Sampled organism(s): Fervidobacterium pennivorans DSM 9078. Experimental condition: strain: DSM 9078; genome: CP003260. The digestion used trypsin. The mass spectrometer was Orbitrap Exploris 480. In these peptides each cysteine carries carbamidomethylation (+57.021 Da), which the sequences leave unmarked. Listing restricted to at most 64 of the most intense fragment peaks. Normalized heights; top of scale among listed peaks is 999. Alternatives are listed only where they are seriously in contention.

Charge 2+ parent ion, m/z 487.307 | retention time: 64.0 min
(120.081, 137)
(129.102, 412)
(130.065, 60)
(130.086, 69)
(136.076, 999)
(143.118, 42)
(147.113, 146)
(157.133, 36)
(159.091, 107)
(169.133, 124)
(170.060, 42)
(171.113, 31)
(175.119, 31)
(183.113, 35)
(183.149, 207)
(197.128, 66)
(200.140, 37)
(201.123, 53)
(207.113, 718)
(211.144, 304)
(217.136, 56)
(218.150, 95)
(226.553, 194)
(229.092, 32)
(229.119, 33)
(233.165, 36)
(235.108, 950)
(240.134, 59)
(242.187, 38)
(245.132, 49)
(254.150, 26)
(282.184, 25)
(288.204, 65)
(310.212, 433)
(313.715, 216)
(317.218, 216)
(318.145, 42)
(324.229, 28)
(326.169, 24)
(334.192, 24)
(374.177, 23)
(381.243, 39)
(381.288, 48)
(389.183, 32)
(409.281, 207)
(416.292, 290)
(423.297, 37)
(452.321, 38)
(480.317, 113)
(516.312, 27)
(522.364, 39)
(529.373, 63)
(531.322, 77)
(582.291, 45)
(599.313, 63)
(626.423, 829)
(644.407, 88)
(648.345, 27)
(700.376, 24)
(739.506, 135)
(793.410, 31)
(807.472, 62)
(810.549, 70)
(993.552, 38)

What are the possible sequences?
  YAIPIVVAK, probability 0.99

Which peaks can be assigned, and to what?
y1-H2O at 129.102, y1-NH3 at 130.086, immonium Y at 136.076, internal VA-CO at 143.118, y1 at 147.113, internal VA at 171.113, internal IP-CO at 183.149, y2-H2O at 200.140, y2-NH3 at 201.123, a2 at 207.113, internal IP at 211.144, y2 at 218.150, b2 at 235.108, internal PIV at 310.212, y6++ at 313.715, y3 at 317.218, internal IPI at 324.229, internal PIVV at 409.281, internal IPIV at 423.297, internal PIVVA at 480.317, y5 at 529.373, y6 at 626.423, y7 at 739.506, y8 at 810.549

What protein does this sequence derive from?
DNA-directed RNA polymerase subunit omega (rpoZ, H9UER9), residues 19 to 27.

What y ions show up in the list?
y1, y2, y3, y5, y6, y7 and y8.

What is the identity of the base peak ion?
m/z 136.076 is assigned as immonium Y, that is, the immonium ion of tyrosine.